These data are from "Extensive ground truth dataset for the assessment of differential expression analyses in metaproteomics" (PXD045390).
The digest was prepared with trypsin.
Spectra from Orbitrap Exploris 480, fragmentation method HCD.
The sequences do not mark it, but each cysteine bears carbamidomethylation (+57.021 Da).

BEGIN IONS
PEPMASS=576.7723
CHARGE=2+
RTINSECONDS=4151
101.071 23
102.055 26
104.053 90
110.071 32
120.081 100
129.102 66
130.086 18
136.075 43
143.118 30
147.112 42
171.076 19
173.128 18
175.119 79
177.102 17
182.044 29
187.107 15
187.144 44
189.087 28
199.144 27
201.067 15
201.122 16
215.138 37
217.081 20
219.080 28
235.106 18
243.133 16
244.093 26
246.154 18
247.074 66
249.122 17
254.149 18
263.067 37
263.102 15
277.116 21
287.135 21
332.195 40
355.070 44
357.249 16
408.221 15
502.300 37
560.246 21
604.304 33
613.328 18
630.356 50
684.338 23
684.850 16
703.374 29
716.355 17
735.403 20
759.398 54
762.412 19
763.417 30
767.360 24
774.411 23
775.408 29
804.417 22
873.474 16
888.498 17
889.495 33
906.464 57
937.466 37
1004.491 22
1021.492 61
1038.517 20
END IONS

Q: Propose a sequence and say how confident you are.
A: MDFEQAVGGAK 99%

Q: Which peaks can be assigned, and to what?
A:
- 120.081: Imm-F
- 104.053: Imm-M
- 129.102: y1-H2O
- 247.074: b2
- 1021.492: y10
- 906.464: y9
- 759.398: y8
- 630.356: y7
- 147.112: y1
- 332.195: y4
- 502.300: y6
- 219.080: a2
- 102.055: Imm-E
- 101.071: Imm-Q
- 130.086: y1-NH3
- 613.328: y7-NH3
- 201.122: y2-NH3

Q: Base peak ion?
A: That's Imm-F at m/z 120.081, in other words the immonium ion of phenylalanine.

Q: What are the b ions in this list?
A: b2.

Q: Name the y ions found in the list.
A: y1, y4, y6, y7, y8, y9 and y10.